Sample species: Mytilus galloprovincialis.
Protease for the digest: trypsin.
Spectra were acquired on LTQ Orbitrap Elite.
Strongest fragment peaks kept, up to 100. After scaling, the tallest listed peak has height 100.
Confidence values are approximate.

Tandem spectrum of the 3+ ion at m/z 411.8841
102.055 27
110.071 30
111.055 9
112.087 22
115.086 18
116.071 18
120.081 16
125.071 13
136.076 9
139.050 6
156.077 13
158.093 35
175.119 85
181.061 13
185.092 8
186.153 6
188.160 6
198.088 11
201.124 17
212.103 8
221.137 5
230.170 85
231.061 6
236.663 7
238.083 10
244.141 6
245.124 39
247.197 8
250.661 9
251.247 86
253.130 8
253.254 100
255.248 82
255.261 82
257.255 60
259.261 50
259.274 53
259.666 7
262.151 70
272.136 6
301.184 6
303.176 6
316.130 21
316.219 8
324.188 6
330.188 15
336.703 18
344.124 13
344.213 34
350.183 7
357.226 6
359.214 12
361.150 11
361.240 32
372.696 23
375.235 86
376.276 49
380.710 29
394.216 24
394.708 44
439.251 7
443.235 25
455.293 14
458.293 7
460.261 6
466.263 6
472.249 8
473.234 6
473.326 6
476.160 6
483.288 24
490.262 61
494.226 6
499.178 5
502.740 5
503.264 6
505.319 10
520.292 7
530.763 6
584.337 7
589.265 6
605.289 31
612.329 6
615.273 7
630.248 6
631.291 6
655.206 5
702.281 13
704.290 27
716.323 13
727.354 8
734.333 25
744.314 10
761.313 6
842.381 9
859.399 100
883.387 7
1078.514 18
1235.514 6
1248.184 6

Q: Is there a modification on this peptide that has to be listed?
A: Yes. To be listed: a TMT 6/10/11-plex tag on the N-terminus.

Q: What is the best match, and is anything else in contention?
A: [TMT6plex]-NREDDISR
P(correct): 99%
Other candidates: -

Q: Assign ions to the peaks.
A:
mz,ion
175.119,y1
262.151,y2
375.235,y3
490.262,y4
605.289,y5
734.333,y6
344.213,b1
250.661,b2++
372.696,b4++
158.093,y1-NH3
244.141,y2-H2O
245.124,y2-NH3
357.226,y3-H2O
472.249,y4-H2O
473.234,y4-NH3
716.323,y6-H2O
483.288,b2-NH3
612.329,b3-NH3
727.354,b4-NH3
842.381,b5-NH3
316.219,a1
102.055,immonium E
112.087,immonium R-NH3
230.170,tag ion

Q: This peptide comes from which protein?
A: Uncharacterized protein (MGAL_10B084930, A0A8B6HA86), residues 198 to 205.

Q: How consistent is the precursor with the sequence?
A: The calculated m/z comes out at 411.8843, for an error of -0.6 ppm.

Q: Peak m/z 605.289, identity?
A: Ion y5 is the peak at m/z 605.289: the last 5 residues (DDISR), charge 1+.